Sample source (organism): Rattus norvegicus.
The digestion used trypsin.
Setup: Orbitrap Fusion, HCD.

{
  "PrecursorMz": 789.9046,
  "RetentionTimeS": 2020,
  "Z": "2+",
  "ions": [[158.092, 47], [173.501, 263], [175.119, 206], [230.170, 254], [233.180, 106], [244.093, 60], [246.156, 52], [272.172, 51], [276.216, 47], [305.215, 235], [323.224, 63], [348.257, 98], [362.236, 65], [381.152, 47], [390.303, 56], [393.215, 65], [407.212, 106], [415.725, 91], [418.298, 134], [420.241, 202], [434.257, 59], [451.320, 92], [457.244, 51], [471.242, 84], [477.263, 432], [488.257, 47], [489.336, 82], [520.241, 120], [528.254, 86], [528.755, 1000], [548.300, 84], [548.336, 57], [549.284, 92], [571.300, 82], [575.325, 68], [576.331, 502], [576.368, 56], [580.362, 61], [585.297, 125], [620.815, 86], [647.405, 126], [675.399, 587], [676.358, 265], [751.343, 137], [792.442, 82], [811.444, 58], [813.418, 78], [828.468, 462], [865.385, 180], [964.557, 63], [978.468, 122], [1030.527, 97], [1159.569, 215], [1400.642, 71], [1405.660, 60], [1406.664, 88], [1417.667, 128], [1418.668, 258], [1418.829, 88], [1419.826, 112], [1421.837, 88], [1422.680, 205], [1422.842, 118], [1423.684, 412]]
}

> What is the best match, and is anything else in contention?
* [TMTpro]-DESDNLLNQAR: confident, 99%

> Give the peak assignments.
158.092	y1-NH3
175.119	y1
246.156	y2
305.215	intact tag
420.241	b1
488.257	y4
549.284	b2
751.343	b4
811.444	y7-NH3
828.468	y7
865.385	b5
978.468	b6
1030.527	y9
1159.569	y10

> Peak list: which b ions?
b1, b2, b4, b5 and b6.